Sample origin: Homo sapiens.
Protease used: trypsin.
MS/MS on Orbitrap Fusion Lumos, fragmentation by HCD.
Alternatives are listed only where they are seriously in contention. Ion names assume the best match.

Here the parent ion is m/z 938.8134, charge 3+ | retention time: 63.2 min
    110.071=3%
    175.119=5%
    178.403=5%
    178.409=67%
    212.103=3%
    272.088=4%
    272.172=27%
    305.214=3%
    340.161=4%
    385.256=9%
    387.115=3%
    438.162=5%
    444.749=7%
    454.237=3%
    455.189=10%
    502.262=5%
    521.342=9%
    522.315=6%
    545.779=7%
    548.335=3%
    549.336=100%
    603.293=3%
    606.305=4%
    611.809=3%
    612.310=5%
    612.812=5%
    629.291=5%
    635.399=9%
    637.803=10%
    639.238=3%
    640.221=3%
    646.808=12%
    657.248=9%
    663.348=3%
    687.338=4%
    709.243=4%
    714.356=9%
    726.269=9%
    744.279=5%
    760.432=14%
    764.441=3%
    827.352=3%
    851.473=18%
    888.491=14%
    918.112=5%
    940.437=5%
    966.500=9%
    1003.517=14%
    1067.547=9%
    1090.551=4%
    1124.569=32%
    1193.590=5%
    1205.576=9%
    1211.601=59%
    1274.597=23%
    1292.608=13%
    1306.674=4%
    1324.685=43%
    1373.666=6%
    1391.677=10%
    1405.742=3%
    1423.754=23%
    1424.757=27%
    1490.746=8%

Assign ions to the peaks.
175.12 y(1)+ | 272.17 y(2)+ | 385.26 y(3)+ | 522.32 y(4)+ | 635.40 y(5)+ | 764.44 y(6)+ | 851.47 y(7)+ | 966.50 y(8)+ | 1067.55 y(9)+ | 1124.57 y(10)+ | 1211.60 y(11)+ | 606.31 y(11)++ | 1324.69 y(12)+ | 1423.75 y(13)+ | 549.34 b(2)+ | 760.43 b(4)+ | 888.49 b(5)+ | 1003.52 b(6)+ | 1090.55 b(7)+ | 1205.58 b(8)+ | 1292.61 b(9)+ | 1391.68 b(10)+ | 1490.75 b(11)+ | 1193.59 y(11)-H2O+ | 1306.67 y(12)-H2O+ | 1405.74 y(13)-H2O+ | 1274.60 b(9)-H2O+ | 1373.67 b(10)-H2O+ | 521.34 a(2)+ | 212.10 internal PN | 340.16 internal PNQ | 455.19 internal PNQD | 657.25 internal PNQDSD | 110.07 imm. H | 305.21 tag ion | 1424.76 y(13)+ M+1

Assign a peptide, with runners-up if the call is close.
[TMTpro]-PFPNQDSDSVVLSGTDSELHIPR
Est. probability: 0.99
Lower-ranked matches: -

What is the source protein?
TRAF family member-associated NF-kappa-B activator (TANK, Q92844), residues 372 to 394.

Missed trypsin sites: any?
Zero.